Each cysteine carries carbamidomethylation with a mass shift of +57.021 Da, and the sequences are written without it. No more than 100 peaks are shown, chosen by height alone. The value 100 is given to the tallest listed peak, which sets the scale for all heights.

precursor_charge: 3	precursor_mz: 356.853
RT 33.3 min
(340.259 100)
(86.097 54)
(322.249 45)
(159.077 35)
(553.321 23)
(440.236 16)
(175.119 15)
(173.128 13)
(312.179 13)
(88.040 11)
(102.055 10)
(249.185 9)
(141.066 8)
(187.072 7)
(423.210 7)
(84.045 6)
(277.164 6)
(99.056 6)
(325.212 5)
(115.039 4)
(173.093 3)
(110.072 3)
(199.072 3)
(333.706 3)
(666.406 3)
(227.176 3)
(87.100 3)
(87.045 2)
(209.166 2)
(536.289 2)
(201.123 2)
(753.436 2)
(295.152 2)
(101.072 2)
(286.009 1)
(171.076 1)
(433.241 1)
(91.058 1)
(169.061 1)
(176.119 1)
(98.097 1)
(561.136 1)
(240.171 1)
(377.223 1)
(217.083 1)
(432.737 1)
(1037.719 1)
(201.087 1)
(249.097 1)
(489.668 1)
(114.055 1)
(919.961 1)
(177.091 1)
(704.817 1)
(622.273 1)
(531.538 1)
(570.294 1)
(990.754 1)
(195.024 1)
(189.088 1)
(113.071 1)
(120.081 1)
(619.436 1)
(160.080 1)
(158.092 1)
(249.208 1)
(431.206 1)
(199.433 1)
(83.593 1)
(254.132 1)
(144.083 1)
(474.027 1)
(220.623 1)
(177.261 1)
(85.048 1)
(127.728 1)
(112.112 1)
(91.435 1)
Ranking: {"DAESLLQHR": "very strong"}
Chemical formula: C44H73N15O16; Share of listed intensity explained: 55%; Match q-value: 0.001; Order taken from the database: D1-A2
Peak labels: 84.045 = Imm-E-H2O, 85.048 = Imm-E-H2O isotope, 86.097 = Imm-L/I, 87.100 = Imm-L/I isotope, 88.040 = a1, 101.072 = Imm-Q, 102.055 = Imm-E, 110.072 = Imm-H, 158.092 = y1-NH3, 159.077 = a2, 160.080 = a2 isotope, 169.061 = b2-H2O, 173.093 = int(AE-CO), 173.128 = int(SL-CO), 175.119 = y1, 187.072 = b2, 189.088 = int(ES-CO), 199.072 = int(ES-H2O), 201.087 = int(AE), 201.123 = int(SL), 217.083 = int(ES), 220.623 = y3 2+, 227.176 = int(LL), 277.164 = y4 2+, 295.152 = y2-NH3, 312.179 = y2, 333.706 = y5 2+, 377.223 = y6 2+, 423.210 = y3-NH3, 432.737 = y7-H2O 2+, 440.236 = y3, 536.289 = y4-NH3, 553.321 = y4, 666.406 = y5, 753.436 = y6

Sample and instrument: enzyme=trypsin.